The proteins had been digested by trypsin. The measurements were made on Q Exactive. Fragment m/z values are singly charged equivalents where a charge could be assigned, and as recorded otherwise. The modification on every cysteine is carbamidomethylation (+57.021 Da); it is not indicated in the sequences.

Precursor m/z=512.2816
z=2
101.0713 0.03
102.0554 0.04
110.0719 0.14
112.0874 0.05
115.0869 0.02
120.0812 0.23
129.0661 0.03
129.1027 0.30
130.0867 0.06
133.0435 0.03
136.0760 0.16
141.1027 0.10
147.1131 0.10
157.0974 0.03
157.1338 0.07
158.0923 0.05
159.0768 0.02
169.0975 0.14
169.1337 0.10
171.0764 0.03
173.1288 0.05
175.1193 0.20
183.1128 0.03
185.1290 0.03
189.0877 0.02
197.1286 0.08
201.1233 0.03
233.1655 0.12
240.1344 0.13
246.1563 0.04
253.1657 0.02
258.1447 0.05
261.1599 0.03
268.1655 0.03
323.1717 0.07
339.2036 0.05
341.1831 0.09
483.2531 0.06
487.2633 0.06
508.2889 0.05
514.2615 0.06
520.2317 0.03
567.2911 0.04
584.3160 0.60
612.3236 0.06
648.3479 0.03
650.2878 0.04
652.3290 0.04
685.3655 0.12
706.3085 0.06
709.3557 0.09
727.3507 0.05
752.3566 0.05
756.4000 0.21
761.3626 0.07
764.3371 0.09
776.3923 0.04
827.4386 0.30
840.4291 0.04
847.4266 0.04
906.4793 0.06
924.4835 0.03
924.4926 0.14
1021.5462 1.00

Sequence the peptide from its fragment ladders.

With a charge of 2+, the precursor at m/z 512.2816 amounts to 1022.549 Da as a neutral molecule.

Start at 19.018 (water plus a proton) and follow the y series from the C-terminus:
y1 175.1193: +156.1015 = R
y ion 487.2633: +312.1440 = an open gap
y ion 584.3160: +97.0527 = P
y ion 685.3655: +101.0495 = T
y ion 756.4000: +71.0345 = A
y ion 827.4386: +71.0386 = A
y ion 924.4926: +97.0540 = P
From the final y ion to the full peptide (MH+): 99.06 = V

b ions: N-terminus first, starting mass one proton (1.007):
b2 197.1286: +196.1213 = perhaps P + V (order unknown)
b3 268.1655: +71.0369 = A
b4 339.2036: +71.0381 = A

Sequence with mass gaps: VPAATP(312.1440 Da)R.

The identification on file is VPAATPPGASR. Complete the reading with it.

312.1440 = PGAS (calculated 312.143)
Calculated mass 1022.551 Da; observed 1022.549 Da.

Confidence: secure, 99%
Fragment matches: 175.1193 = y1+; 487.2633 = y5+; 584.3160 = y6+; 685.3655 = y7+; 756.4000 = y8+; 827.4386 = y9+; 924.4926 = y10+; 197.1286 = b2+; 268.1655 = b3+; 339.2036 = b4+; 158.0923 = y1-NH3+; 567.2911 = y6-NH3+; 906.4793 = y10-H2O+; 169.1337 = a2+; 240.1344 = internal-PAA; 323.1717 = internal-PPGA; 341.1831 = internal-PAAT; 112.0874 = imm(R-NH3)